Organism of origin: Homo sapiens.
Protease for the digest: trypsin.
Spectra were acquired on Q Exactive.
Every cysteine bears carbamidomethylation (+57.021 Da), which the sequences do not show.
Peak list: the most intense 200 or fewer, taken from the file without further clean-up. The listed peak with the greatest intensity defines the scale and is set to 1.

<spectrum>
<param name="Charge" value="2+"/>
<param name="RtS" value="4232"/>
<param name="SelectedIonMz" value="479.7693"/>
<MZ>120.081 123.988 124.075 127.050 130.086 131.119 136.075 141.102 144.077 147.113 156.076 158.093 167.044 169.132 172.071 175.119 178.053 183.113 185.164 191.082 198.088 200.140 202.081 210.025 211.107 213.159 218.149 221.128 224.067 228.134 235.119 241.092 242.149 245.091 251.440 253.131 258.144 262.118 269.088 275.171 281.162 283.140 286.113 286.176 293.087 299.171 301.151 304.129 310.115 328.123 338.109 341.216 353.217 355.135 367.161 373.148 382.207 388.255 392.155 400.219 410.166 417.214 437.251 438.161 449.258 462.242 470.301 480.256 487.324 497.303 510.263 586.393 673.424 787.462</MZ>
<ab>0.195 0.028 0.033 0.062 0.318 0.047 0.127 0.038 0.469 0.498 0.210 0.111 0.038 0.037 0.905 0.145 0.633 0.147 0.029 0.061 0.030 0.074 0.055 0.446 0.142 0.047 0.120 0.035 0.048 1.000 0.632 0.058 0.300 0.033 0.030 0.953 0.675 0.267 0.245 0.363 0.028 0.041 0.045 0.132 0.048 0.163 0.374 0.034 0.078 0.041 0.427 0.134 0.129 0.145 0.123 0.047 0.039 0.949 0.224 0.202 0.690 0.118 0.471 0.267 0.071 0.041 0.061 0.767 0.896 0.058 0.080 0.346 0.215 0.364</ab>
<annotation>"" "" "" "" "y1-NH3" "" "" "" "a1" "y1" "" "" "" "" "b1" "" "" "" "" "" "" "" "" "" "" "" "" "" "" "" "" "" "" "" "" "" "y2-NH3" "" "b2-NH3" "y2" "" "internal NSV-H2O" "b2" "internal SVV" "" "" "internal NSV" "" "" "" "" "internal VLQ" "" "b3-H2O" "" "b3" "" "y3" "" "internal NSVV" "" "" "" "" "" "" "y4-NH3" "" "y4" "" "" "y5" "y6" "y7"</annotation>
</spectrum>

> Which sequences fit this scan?
[Carbamyl]-QNSVVLQK
How sure: 85%
Alternative assignments: another sequence or form 15%

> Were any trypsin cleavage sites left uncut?
No site was missed.

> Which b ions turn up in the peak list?
b1, b2 and b3.

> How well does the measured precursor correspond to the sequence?
Using the theoretical m/z of 479.7694, one obtains an error of -0.3 ppm.

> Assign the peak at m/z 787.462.
m/z 787.462 = y7; the last 7 residues (NSVVLQK), charge 1+.